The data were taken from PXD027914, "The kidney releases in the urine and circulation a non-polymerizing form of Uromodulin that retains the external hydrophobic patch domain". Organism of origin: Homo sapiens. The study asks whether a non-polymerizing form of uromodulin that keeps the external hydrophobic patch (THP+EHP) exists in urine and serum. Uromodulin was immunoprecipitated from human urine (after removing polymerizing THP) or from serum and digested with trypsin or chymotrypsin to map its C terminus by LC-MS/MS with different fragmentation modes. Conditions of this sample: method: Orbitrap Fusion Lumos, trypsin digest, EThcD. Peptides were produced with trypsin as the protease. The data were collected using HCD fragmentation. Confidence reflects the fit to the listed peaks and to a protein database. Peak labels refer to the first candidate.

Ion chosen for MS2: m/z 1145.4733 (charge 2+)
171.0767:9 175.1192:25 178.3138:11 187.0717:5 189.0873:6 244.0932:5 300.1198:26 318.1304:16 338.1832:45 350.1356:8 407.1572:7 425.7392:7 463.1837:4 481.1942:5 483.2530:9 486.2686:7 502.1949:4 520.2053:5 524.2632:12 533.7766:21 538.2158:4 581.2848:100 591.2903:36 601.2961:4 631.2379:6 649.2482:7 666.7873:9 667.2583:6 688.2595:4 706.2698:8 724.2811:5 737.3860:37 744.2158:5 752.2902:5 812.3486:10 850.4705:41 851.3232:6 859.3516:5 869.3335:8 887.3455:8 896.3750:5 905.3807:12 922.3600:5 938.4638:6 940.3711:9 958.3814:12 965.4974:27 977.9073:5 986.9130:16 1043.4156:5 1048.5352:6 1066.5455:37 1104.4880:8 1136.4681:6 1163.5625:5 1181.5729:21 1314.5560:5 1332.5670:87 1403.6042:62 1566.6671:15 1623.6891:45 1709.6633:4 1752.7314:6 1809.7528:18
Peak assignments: y1 at 175.1192, y2 at 338.1832, y3 at 524.2632, y4 at 581.2848, y5 at 737.3860, y6 at 850.4705, y7 at 965.4974, y8 at 1066.5455, y9 at 1181.5729, y9^2+ at 591.2903, y10 at 1332.5670, y10^2+ at 666.7873, y11 at 1403.6042, y12 at 1566.6671, y13 at 1623.6891, y13^2+ at 812.3486, y14 at 1752.7314, y15 at 1809.7528, y15^2+ at 905.3807, y16^2+ at 986.9130, b2 at 189.0873, b3 at 318.1304, b4 at 481.1942, b5 at 538.2158, b6 at 667.2583, b7 at 724.2811, b8 at 887.3455, b9 at 958.3814, b15 at 1709.6633, y8-18 at 1048.5352, y9-18 at 1163.5625, y10-18 at 1314.5560, y15-18^2+ at 896.3750, y16-18^2+ at 977.9073, b2-18 at 171.0767, b3-18 at 300.1198, b4-18 at 463.1837, b5-18 at 520.2053, b6-18 at 649.2482, b7-18 at 706.2698, b8-18 at 869.3335, b9-18 at 940.3711, a8 at 859.3516, parent-18^2+ at 1136.4681, int(GE) at 187.0717, int(GEG) at 244.0932, int(EYG) at 350.1356, int(YGEG) at 407.1572, int(TDLR) at 486.2686
Top hit: STEYGEGYAC[Trioxidation]DTDLRGWYR (90%)
PTMs: trioxidation on C10 | Calculated monoisotopic mass: 2288.9280 Da | Precursor error: +1.7 ppm | Matched intensity: 89% | Cleavages seen: 17 of 18 | Precursor neutral mass: 2288.932 Da | Order taken from the database: S1-T2